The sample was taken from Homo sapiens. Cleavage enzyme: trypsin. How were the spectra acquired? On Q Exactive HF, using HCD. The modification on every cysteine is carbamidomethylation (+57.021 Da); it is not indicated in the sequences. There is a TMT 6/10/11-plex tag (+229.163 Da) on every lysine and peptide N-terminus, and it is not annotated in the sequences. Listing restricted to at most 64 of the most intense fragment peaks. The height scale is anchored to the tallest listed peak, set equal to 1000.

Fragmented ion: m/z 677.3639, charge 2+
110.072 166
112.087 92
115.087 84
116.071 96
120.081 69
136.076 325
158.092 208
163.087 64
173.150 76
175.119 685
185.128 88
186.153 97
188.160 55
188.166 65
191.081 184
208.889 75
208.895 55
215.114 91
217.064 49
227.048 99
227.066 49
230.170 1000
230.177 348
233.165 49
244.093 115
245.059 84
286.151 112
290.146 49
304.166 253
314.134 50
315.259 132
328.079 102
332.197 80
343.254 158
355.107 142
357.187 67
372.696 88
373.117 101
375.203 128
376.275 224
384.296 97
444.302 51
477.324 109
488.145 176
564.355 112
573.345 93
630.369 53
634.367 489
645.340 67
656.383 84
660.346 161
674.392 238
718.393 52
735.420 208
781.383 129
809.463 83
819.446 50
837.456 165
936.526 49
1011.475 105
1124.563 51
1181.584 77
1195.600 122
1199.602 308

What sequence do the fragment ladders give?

The neutral mass of the precursor (m/z 677.3639, 2+) is 1352.713 Da.

y ions, from the C-terminus, starting at water plus a proton (19.018):
y1 175.119: +156.101 = R
y2 290.146: +115.027 = D
y? 781.383: +491.237 = a gap that this step does not resolve
y? 1011.475: +230.092 = maybe E + T, or M + V; order not shown
From the end of the y ladder to the whole peptide (MH+): 342.25 = L/I with the terminal +229.16

The b ions, taken from the N-terminus, build up from a proton (1.007):
b1 343.254: +342.247 = L/I with the terminal +229.16
b2 444.302: +101.048 = T
b3 573.345: +129.043 = E
b4 674.392: +101.047 = T
b5 837.456: +163.064 = Y
b6 936.526: +99.070 = V
The gap from the last b ion to the whole peptide (MH+, less water) is 399.18, which corresponds to a gap that this step does not resolve

Joining the ladders at b 936.526 and y 290.146: 128.06 = Q

For the matched peptide, LTETYVQDR, the calculated mass is 1352.714 Da. The mass differences alone cannot distinguish L from I.

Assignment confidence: very strong
Explained peaks:
- 112.087: imm R-NH3
- 136.076: imm Y
- 158.092: y1-NH3
- 175.119: y1
- 230.170: intact tag
- 290.146: y2
- 315.259: a1
- 343.254: b1
- 444.302: b2
- 573.345: b3
- 656.383: b4-H2O
- 674.392: b4
- 781.383: y6
- 809.463: a5
- 819.446: b5-H2O
- 837.456: b5
- 936.526: b6
- 1011.475: y8